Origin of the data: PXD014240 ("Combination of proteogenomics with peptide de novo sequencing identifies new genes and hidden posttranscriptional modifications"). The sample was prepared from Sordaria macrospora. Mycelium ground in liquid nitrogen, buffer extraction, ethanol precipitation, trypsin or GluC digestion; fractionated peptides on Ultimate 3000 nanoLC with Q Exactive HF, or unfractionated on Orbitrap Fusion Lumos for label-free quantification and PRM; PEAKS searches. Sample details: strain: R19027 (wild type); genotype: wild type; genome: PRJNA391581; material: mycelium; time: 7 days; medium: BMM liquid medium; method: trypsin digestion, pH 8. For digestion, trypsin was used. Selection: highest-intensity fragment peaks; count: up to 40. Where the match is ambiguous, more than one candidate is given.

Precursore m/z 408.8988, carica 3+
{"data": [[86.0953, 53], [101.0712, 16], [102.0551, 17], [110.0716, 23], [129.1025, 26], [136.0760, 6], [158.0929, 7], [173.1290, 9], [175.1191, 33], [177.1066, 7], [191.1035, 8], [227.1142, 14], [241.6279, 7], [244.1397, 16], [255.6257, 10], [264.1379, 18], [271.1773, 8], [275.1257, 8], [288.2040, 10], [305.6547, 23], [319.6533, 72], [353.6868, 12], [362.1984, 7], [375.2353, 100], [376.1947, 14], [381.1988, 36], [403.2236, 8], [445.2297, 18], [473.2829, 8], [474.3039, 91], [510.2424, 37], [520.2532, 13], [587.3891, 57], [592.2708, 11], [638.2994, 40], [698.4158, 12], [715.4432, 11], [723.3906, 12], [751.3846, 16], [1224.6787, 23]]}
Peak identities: y3 at 375.2353 | y4 at 474.3039 | b5++ at 319.6533 | y5 at 587.3891 | L/I immonium at 86.0953 | b5 at 638.2994 | b4 at 510.2424 | b3 at 381.1988 | y1 at 175.1191 | H immonium at 110.0716 | parent at 1224.6787 | E immonium at 102.0551 | b6 at 751.3846 | Q immonium at 101.0712 | b2 at 244.1397 | b2-NH3 at 227.1142 | b6++ at 376.1947 | y6-NH3 at 698.4158 | a6 at 723.3906 | y6 at 715.4432 | b4++ at 255.6257 | y2 at 288.2040 | y2-NH3 at 271.1773 | parent-NH3+++ at 403.2236 | b3++ at 191.1035 | y1-NH3 at 158.0929
Peptide call: SRHEQLVSIR
Estimated confidence: near certain, 99%
PTMs: none
Formula: C51H89N19O16
Monoisotopic mass: 1223.6735 Da
Mass error: +0.9 ppm
Intensity explained: 81%
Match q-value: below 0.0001
Protein: Uncharacterized protein (SMACR_05521, A0A8S8ZW50)
Observed mass: 1223.675 Da